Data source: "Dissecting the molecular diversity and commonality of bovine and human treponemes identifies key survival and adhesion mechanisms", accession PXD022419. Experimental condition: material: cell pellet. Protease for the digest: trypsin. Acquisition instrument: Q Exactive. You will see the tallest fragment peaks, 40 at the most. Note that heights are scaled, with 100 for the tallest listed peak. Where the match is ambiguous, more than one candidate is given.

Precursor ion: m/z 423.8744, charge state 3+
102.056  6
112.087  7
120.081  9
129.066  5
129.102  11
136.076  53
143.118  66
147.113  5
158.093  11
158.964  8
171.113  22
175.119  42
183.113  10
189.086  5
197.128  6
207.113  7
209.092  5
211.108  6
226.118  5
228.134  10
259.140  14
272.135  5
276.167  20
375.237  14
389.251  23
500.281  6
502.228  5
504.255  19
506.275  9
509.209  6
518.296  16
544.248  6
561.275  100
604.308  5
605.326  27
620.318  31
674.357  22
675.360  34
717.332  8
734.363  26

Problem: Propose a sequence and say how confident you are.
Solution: NKDGSYSELTR
Certainty: 99%

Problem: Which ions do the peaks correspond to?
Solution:
102.056,Imm-E
112.087,Imm-R-NH3
136.076,Imm-Y
158.093,y1-NH3
175.119,y1
226.118,b2-NH3
259.140,y2-NH3
276.167,y2
389.251,y3
500.281,y4-H2O
502.228,b5
518.296,y4
605.326,y5
Likely co-fragmented peptide: LNNMVTR/2 at m/z 424.23, with b2 228.134, y3 375.237, y4 506.275, y5 620.318, y6 734.363